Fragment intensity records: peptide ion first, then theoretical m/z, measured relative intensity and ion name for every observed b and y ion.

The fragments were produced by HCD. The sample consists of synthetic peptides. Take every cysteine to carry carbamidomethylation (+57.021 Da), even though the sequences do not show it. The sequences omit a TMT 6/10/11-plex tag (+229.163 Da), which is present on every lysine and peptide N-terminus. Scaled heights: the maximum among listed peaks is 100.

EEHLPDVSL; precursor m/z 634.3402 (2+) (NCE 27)
219.134 9 y2
318.202 3 y3
359.213 2 b1
369.703 17 b4^2
418.229 5 b5^2
475.743 86 b6^2
488.255 4 b2
525.277 100 b7^2
530.282 57 y5
568.793 44 b8^2
625.314 38 b3
643.366 6 y6
738.398 69 b4
950.478 3 b6
1049.547 2 b7

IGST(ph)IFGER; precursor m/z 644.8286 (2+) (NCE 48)
175.119 100 y1
304.162 6 y2
311.171 6 y5^2
343.254 44 b1
361.183 14 y3
400.276 35 b2
487.308 14 b3
508.251 9 y4
621.336 9 y5

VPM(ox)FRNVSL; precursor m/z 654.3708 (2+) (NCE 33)
219.134 7 y2
329.239 100 b1
426.291 2 b2
438.752 5 b5^2
490.255 4 y8^2
495.773 3 b6^2
545.307 3 b7^2
573.327 6 b3
588.346 2 y5
588.823 5 b8^2
720.395 2 b4
735.415 2 y6
979.503 23 y8
1089.608 4 b7

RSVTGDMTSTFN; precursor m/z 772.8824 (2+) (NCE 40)
133.061 19 y1
280.129 11 y2
386.271 6 b1
423.238 100 b6^2
473.303 3 b2
488.758 14 b7^2
539.282 13 b8^2
582.798 9 b9^2
633.321 1 b10^2
730.441 3 b5
845.468 30 b6
976.508 4 b7
1077.556 2 b8
1164.588 2 b9

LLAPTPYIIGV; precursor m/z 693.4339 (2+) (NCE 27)
118.086 3 y1
175.108 6 y2
288.192 28 y3
343.254 6 b1
456.338 13 b2
527.375 23 b3
661.392 6 y6
725.476 86 b5
985.592 100 b7
1098.676 69 b8

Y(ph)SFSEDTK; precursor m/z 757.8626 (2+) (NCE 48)
376.276 58 y1
473.200 89 b1
477.323 100 y2
560.232 47 b2
592.350 19 y3
707.300 20 b3
721.393 8 y4
794.332 10 b4
808.425 12 y5
923.375 10 b5
955.493 4 y6
1038.402 21 b6
1042.525 7 y7

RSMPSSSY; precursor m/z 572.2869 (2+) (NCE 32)
182.081 83 y1
269.113 51 y2
394.718 24 b5^2
438.234 38 b6^2
481.750 100 b7^2
540.230 22 y5
604.344 44 b3
701.397 16 b4
788.429 30 b5
875.461 24 b6
962.493 46 b7

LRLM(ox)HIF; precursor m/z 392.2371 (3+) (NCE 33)
166.086 49 y1
250.181 7 b2^2
279.170 10 y2
306.723 6 b3^2
343.254 4 b1
380.241 46 b4^2
448.771 100 b5^2
499.355 1 b2
505.313 7 b6^2
612.439 1 b3
759.475 13 b4
896.534 7 b5

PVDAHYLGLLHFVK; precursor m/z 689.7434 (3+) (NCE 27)
375.211 14 b5^2
376.276 43 y1
380.239 86 y4^2
436.781 14 y5^2
456.742 29 b6^2
475.344 71 y2
513.284 29 b7^2
521.834 14 y7^2
541.318 43 b3
541.795 100 b8^2
578.376 14 y8^2
598.337 100 b9^2
622.413 100 y3
654.879 71 b10^2
723.409 100 b11^2
759.471 100 y4
763.956 43 y11^2
796.943 43 b12^2
846.477 29 b13^2
872.556 14 y5
1308.751 29 b10

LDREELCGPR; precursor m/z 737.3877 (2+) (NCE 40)
175.119 100 y1
272.172 9 y2
329.193 18 y3
343.254 21 b1
436.737 7 b5^2
458.281 58 b2
489.224 13 y4
508.751 36 y8^2
601.805 8 b8^2
602.308 33 y5
650.332 10 b9^2
731.350 15 y6
743.425 6 b4
860.393 28 y7
872.468 18 b5
985.552 7 b6
1016.494 8 y8
1202.604 13 b8
1299.656 38 b9

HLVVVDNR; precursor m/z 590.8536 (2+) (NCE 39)
175.119 11 y1
289.162 100 y2
339.729 2 b4^2
367.229 29 b1
404.189 2 y3
446.776 1 b6^2
480.313 23 b2
503.257 2 y4
579.382 25 b3
602.326 5 y5
678.450 16 b4
701.394 10 y6
777.518 5 b5
814.478 15 y7
892.545 25 b6
1006.588 3 b7

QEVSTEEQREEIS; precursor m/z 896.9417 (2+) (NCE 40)
106.050 2 y1
219.134 6 y2
358.229 73 b1
487.271 100 b2
586.340 54 b3
633.320 8 y5
658.836 16 b9^2
673.372 27 b4
723.357 8 b10^2
761.379 37 y6
787.878 35 b11^2
844.420 3 b12^2
890.421 14 y7
903.462 37 b6
1019.464 3 y8
1032.505 30 b7
1120.512 8 y9
1160.563 8 b8
1207.544 12 y10
1306.612 12 y11
1435.655 5 y12